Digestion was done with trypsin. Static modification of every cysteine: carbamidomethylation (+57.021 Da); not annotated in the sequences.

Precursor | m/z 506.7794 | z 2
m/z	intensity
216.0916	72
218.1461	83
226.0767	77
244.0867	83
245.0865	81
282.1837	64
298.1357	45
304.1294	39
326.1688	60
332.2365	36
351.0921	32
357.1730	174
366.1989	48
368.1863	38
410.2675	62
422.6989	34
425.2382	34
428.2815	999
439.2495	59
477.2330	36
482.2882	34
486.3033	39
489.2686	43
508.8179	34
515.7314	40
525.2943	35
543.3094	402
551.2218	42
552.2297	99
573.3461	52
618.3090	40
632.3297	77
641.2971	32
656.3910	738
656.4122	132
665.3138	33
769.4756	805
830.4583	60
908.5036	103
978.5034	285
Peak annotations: 218.1461 = y2, 428.2815 = y4, 543.3094 = y5, 656.3910 = y6, 769.4756 = y7, 244.0867 = b2, 357.1730 = b3, 525.2943 = y5-18, 226.0767 = b2-18, 665.3138 = b6-17, 216.0916 = a2, 326.1688 = internal LDP, 439.2495 = internal LLDP
Shortlist:
  NELLDPIAK, confident, 99%
Modified residues: none | Elemental formula: C45H77N11O15 | Measured neutral mass: 1011.544 Da | Specificity: one end was not made by the enzyme